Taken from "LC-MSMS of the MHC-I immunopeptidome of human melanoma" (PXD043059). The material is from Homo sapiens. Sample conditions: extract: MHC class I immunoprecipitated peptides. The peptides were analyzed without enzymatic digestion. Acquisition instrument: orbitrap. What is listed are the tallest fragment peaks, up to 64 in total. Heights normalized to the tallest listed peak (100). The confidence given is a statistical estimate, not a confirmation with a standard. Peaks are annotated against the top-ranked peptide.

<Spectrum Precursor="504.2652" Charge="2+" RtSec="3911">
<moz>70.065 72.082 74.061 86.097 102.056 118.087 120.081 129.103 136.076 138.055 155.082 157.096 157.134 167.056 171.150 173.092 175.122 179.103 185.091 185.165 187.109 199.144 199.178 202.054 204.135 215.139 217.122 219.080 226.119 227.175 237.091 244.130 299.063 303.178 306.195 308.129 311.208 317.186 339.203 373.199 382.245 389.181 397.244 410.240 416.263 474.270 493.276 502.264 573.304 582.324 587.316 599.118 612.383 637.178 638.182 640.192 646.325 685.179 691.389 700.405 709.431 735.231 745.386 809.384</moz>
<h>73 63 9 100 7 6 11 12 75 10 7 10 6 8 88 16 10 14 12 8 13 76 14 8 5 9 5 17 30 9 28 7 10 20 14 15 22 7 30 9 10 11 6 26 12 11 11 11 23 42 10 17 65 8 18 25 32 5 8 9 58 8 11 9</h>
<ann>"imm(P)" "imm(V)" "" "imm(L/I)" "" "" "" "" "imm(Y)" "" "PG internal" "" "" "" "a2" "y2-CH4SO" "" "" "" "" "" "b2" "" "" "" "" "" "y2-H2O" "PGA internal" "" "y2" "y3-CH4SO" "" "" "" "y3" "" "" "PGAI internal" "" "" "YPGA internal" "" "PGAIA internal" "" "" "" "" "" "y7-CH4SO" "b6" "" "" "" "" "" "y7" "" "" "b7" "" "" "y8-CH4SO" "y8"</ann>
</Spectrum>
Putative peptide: VVYPGAIAM[+15.9949]A, good
Chemical formula: C46H74N10O13S
Precursor mass error: +0.1 ppm
Cleavages seen: 5 of 9
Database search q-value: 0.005
Taxon: Homo sapiens
Measured neutral mass: 1006.516 Da